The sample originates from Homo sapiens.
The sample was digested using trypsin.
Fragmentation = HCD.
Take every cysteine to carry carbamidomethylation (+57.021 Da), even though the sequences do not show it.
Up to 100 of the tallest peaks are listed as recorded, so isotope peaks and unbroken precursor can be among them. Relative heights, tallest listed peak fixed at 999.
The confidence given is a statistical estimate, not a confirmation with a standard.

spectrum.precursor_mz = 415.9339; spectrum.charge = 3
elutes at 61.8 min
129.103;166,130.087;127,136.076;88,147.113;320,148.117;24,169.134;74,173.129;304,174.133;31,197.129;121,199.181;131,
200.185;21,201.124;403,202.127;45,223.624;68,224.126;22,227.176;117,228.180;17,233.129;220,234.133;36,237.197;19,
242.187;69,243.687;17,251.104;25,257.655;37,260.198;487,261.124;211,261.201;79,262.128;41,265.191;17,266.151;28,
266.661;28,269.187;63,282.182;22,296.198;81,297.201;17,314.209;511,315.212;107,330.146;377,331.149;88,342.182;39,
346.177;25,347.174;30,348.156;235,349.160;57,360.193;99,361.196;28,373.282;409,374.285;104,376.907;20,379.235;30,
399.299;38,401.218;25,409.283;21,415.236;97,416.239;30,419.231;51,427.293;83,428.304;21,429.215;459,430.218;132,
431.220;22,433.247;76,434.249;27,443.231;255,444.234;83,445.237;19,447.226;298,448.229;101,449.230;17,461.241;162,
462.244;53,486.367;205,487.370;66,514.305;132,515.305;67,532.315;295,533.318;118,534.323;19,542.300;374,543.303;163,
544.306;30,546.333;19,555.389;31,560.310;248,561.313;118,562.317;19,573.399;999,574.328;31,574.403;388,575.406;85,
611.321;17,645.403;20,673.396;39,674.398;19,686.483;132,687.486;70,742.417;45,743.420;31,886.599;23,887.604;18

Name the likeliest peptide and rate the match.
  VPYSIISLLLK, almost certain

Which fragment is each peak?
129.103 y1-H2O, 130.087 y1-NH3, 136.076 Y immonium, 147.113 y1, 148.117 y1 M+1, 169.134 a2, 173.129 int(SI-CO), 174.133 int(SI-CO) M+1, 197.129 b2, 199.181 int(II-CO), 200.185 int(II-CO) M+1, 201.124 int(SI), 202.127 int(SI) M+1, 227.176 int(II), 228.180 int(II) M+1, 233.129 int(PY-CO), 234.133 int(PY-CO) M+1, 242.187 y2-H2O, 243.687 y4++, 251.104 int(YS), 260.198 y2, 261.124 int(PY), 261.201 y2 M+1, 262.128 int(PY) M+1, 296.198 int(SII-H2O), 297.201 int(SII-H2O) M+1, 314.209 int(SII), 315.212 int(SII) M+1, 330.146 int(PYS-H2O), 331.149 int(PYS-H2O) M+1, 342.182 b3-H2O, 348.156 int(PYS), 349.160 int(PYS) M+1, 360.193 b3, 361.196 b3 M+1, 373.282 y3, 374.285 y3 M+1, 419.231 a4, 427.293 int(IISL), 429.215 b4-H2O, 430.218 b4-H2O M+1, 431.220 b4-H2O M+2, 447.226 b4, 448.229 b4 M+1, 449.230 b4 M+2, 461.241 int(PYSI), 462.244 int(PYSI) M+1, 486.367 y4, 487.370 y4 M+1, 532.315 a5, 533.318 a5 M+1, 534.323 a5 M+2, 542.300 b5-H2O, 543.303 b5-H2O M+1, 544.306 b5-H2O M+2, 555.389 y5-H2O, 560.310 b5, 561.313 b5 M+1, 562.317 b5 M+2, 573.399 y5, 574.328 int(PYSII), 574.403 y5 M+1, 575.406 y5 M+2, 645.403 a6, 673.396 b6, 674.398 b6 M+1, 686.483 y6, 687.486 y6 M+1, 742.417 b7-H2O, 743.420 b7-H2O M+1, 886.599 y8, 887.604 y8 M+1

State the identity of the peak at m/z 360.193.
The peak at m/z 360.193 is the ion b3, which here means the first 3 residues (VPY), charge 1+.

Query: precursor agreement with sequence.
By calculation the m/z is 415.9321, which means an error of +4.4 ppm.